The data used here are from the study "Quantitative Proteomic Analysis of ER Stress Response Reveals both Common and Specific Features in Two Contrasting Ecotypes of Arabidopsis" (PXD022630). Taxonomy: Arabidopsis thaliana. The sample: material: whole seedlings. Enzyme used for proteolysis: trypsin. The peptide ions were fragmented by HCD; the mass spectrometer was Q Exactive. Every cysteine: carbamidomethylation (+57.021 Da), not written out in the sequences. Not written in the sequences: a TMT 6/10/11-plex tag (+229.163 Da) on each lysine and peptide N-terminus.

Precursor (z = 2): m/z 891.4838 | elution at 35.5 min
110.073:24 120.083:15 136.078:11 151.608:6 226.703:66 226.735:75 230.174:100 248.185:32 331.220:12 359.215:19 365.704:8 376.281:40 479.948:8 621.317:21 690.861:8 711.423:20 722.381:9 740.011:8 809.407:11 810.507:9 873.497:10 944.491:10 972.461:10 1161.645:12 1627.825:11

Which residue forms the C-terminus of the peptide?
Lysine, i.e. K.

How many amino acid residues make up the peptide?
Peptide length = 11 residues.

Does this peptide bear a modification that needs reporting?
No, nothing to report.

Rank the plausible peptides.
  EFDTSYVGFMK (confident, 99%)

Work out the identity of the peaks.
120.083: F immonium
136.078: Y immonium
230.174: intact tag
331.220: a1
359.215: b1
376.281: y1
621.317: b3
711.423: y4
722.381: b4
809.407: b5
810.507: y5
944.491: a6
972.461: b6
1161.645: y8

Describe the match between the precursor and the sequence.
Error in ppm: +23.5 (calculated m/z 891.4629).

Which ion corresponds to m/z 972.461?
mz=972.461; ion=b6; description=the first 6 residues (EFDTSY), charge 1+